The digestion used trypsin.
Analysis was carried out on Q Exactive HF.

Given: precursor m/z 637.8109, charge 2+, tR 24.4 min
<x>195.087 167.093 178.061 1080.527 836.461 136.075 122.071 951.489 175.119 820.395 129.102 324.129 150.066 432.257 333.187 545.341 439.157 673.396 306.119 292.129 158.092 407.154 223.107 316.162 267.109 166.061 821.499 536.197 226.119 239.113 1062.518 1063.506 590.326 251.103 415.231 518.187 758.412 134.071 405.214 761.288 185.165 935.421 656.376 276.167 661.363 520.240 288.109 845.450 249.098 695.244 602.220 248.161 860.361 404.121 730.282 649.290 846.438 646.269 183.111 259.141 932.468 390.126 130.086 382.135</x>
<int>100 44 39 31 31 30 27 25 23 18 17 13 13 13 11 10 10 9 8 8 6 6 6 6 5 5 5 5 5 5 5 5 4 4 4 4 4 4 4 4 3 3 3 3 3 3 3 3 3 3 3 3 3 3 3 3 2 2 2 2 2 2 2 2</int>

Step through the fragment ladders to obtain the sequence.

The precursor ion (m/z 637.8109, charge 2+) has a neutral mass of 1273.607 Da.

y series, reading in from the C-terminus, initial value water plus a proton (19.018):
y1 175.119: +156.101 = R
y2 276.167: +101.048 = T
y3 333.187: +57.020 = G
y4 432.257: +99.070 = V
y5 545.341: +113.084 = L/I
y6 673.396: +128.055 = Q
y7 836.461: +163.065 = Y
y8 951.489: +115.028 = D
y9 1080.527: +129.038 = E
MH+ - last y ion: 194.09 = perhaps G + H, or P + P (order unknown)

b series, N-terminal residue first, counted from a proton (1.007):
b2 195.087: +194.080 = perhaps G + H (order unknown)
b3 324.129: +129.042 = E
b4 439.157: +115.028 = D
b5 602.220: +163.063 = Y
b6 730.282: +128.062 = Q

Result: {194.080}EDYQLVGTR, incomplete where a mass is shown. Each L may be isoleucine.

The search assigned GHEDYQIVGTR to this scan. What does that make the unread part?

- GH: calculated 194.080, observed 194.080
The whole peptide comes to 1273.605 Da, against 1273.607 measured.

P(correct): 99%
Interpreted peaks: {"b2": 195.087, "a2": 167.093, "y9": 1080.527, "y7": 836.461, "Y immonium": 136.075, "y8": 951.489, "y1": 175.119, "b3": 324.129, "y4": 432.257, "y3": 333.187, "y5": 545.341, "b4": 439.157, "y6": 673.396, "b3-H2O": 306.119, "int(YQ)": 292.129, "y1-NH3": 158.092, "int(DYQ)": 407.154, "y3-NH3": 316.162, "int(HE)": 267.109, "int(EDYQ)": 536.197, "int(HE-CO)": 239.113, "y9-H2O": 1062.518, "y9-NH3": 1063.506, "y4-NH3": 415.231, "int(YQI)": 405.214, "y6-NH3": 656.376, "y2": 276.167, "int(DYQI)": 520.240, "int(HE-H2O)": 249.098, "b5": 602.220, "b6": 730.282, "y2-NH3": 259.141, "int(HED)": 382.135}